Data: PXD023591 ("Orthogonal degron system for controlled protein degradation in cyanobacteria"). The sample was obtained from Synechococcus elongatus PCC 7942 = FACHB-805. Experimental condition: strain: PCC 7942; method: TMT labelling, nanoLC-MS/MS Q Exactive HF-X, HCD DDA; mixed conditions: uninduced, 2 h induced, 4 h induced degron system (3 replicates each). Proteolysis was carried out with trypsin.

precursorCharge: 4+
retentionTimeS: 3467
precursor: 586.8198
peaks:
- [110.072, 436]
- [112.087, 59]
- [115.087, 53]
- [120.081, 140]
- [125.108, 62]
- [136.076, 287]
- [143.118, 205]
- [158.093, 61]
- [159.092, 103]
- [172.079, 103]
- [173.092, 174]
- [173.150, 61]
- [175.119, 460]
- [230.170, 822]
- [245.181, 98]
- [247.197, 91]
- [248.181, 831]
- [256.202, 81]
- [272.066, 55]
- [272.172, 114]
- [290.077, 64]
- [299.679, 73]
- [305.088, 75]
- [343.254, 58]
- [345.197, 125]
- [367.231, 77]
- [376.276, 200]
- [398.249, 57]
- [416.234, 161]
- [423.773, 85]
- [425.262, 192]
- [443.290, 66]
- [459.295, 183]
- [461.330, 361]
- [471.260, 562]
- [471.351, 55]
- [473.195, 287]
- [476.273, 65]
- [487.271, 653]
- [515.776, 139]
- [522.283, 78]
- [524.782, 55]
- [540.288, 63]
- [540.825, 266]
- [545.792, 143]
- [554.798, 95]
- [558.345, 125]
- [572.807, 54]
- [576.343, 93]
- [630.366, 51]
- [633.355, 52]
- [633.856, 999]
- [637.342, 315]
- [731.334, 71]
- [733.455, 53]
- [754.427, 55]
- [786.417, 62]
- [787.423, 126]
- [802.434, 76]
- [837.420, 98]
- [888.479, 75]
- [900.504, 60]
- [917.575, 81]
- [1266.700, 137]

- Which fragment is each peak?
  175.12 -> y1 +R | 425.26 -> y3 +LH | 540.29 -> y4 +D | 637.34 -> y5 +P | 837.42 -> y7 +AE | 733.46 -> b4 | 367.23 -> b4++ | 423.77 -> b5++ +I | 917.58 -> b6 +A | 459.30 -> b6++ | 540.83 -> b7++ +Y | 576.34 -> b8++ +A | 1266.70 -> b9 +D | 633.86 -> b9++ | 754.43 -> b11++ +LQ | 158.09 -> y1-NH3 | 522.28 -> y4-H2O | 110.07 -> immonium H | 112.09 -> immonium R-NH3 | 136.08 -> immonium Y | 230.17 -> intact tag

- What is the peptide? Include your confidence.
  1) [+229.1629]-RLYAIAYADLQAEPDLHR (99%)